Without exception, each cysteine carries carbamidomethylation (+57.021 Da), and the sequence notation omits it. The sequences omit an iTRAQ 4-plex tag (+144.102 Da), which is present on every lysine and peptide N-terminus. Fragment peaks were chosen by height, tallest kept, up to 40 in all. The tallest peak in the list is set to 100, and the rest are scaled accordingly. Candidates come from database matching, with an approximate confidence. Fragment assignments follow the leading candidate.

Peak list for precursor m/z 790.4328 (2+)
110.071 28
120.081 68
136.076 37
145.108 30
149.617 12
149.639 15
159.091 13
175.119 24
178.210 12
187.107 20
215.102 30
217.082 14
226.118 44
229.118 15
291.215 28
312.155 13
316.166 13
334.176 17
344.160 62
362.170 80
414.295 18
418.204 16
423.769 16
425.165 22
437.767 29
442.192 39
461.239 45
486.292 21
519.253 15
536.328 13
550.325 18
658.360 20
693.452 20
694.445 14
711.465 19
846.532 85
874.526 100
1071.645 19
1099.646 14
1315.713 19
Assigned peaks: immonium F 120.08, immonium Y 136.08, cleaved tag 145.11, internal DV-CO 187.11, internal DV 215.10, internal TD 217.08, internal PQ 226.12, y3-H2O 362.17, b2 414.30, b6^2 437.77, internal PQTD 442.19, internal PLSY 461.24, b7^2 486.29, b8^2 550.33, b10^2 658.36, b5-H2O 693.45, b5 711.47, a6 846.53, b6 874.53, a8 1071.65, b8 1099.65, b10 1315.71
Matches:
  LRPLSYPQTDVF (prob. 99%)
Mods: only the fixed ones
Elemental formula: C71[13C]3H114N17[15N]O20
Calculated mass: 1578.8528 Da
Precursor error: -1.1 ppm
Matched intensity: 69%
Bond coverage: 6 of 11

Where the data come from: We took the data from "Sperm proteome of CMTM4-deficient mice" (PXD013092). Material from Mus musculus was analysed. Conditions of this sample: material: sperm; itraq mix: Cmtm4 knockout and wild type. Proteins were subjected to digestion with trypsin. Note that the instrument was Q Exactive.